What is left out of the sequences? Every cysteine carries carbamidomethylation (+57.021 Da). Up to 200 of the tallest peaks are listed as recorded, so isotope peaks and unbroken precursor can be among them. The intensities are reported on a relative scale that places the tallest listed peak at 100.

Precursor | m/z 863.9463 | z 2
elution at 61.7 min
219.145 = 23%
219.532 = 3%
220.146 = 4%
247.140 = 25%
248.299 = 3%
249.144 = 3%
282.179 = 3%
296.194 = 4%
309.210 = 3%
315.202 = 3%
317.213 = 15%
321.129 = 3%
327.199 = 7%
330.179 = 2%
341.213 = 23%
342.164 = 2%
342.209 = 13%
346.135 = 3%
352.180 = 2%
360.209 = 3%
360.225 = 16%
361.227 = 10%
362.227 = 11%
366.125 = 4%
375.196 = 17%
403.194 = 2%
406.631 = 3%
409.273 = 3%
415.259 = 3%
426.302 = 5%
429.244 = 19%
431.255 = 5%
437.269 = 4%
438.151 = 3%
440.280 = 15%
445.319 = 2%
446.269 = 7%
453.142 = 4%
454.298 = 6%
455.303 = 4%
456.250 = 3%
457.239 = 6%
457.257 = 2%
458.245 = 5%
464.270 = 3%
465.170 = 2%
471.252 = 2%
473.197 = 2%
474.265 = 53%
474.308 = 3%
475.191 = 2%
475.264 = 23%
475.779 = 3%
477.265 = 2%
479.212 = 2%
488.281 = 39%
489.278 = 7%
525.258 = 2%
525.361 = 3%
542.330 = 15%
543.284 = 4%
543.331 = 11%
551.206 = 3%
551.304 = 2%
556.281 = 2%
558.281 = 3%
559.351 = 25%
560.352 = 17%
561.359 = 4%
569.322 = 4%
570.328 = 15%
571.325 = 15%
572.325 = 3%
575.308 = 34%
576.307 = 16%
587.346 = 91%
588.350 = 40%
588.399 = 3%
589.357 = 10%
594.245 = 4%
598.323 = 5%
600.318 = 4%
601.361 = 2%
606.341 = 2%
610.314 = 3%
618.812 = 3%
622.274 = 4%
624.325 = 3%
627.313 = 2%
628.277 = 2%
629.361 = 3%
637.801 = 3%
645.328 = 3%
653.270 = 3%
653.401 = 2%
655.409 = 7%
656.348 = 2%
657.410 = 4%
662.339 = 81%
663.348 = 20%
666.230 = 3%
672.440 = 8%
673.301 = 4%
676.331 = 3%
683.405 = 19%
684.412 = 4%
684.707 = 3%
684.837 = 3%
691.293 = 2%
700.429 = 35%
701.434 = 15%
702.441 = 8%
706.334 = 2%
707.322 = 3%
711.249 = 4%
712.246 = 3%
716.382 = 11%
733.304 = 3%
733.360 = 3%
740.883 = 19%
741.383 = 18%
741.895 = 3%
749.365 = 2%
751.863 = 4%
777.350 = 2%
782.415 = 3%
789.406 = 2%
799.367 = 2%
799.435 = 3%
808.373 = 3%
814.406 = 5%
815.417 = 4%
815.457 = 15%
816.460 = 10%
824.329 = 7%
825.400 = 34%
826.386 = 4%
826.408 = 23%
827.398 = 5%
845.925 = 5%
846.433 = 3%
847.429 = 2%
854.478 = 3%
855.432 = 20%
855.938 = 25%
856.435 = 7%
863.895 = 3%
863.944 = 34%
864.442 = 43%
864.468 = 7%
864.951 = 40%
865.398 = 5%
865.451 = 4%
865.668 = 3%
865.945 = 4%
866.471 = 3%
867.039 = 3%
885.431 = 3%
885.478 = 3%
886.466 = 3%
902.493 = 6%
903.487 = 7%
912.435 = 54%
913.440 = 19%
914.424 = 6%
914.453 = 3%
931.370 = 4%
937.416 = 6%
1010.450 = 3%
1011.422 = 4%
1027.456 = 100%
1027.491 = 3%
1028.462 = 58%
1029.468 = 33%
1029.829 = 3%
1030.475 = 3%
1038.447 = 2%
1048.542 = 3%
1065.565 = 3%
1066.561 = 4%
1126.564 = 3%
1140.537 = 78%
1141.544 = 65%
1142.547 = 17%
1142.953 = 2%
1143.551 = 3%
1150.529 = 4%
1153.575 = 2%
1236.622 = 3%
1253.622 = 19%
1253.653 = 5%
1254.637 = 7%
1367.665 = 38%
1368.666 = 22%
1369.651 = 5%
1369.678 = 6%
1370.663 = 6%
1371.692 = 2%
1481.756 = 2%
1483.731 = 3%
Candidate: VFINLLDSYSSGNIGK
Confidence: high, 99%
Molecular formula: C78H123N19O25
Error: -9.1 ppm
Matched intensity: 76%
Backbone bonds with an ion: 13 of 15
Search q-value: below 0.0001
Precursor neutral mass: 1725.878 Da
Matched peaks: 317.213: y3 | 431.255: y4 | 488.281: y5 | 575.308: y6 | 662.339: y7 | 825.400: y8 | 912.435: y9 | 1027.456: y10 | 1140.537: y11 | 1253.622: y12 | 627.313: y12^2 | 1367.665: y13 | 740.883: y14^2 | 814.406: y15^2 | 247.140: b2 | 360.225: b3 | 474.265: b4 | 587.346: b5 | 700.429: b6 | 815.457: b7 | 902.493: b8 | 1065.565: b9 | 471.252: y5-NH3 | 558.281: y6-NH3 | 808.373: y8-NH3 | 1010.450: y10-NH3 | 618.812: y12-NH3^2 | 342.209: b3-H2O | 456.250: b4-H2O | 457.239: b4-NH3 | 570.328: b5-NH3 | 683.405: b6-NH3 | 885.478: b8-NH3 | 1048.542: b9-NH3 | 219.145: a2 | 446.269: a4 | 559.351: a5 | 672.440: a6 | 855.432: prec-NH3^2 | 863.944: prec^2 | 341.213: int. INL | 366.125: int. DSY | 375.196: int. FIN | 454.298: int. INLL | 220.146: a2+i | 475.264: b4+i | 560.352: a5+i | 561.359: a5+2i | 576.307: y6+i | 588.350: b5+i | 589.357: b5+2i | 663.348: y7+i | 684.412: b6-NH3+i | 701.434: b6+i | 702.441: b6+2i | 741.383: y14^2+i | 816.460: b7+i | 826.408: y8+i | 855.938: prec-NH3^2+i | 856.435: prec-NH3^2+2i | 864.442: prec^2+i | 864.951: prec^2+2i | 865.451: prec^2+3i | 913.440: y9+i | 1028.462: y10+i | 1029.468: y10+2i | 1030.475: y10+3i | 1066.561: b9+i | 1141.544: y11+i | 1142.547: y11+2i | 1143.551: y11+3i | 1368.666: y13+i | 1369.678: y13+2i

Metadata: Sample conditions: organism: Macaca fascicularis; material: sperm. The sample was digested using trypsin. Instrument = timsTOF Pro.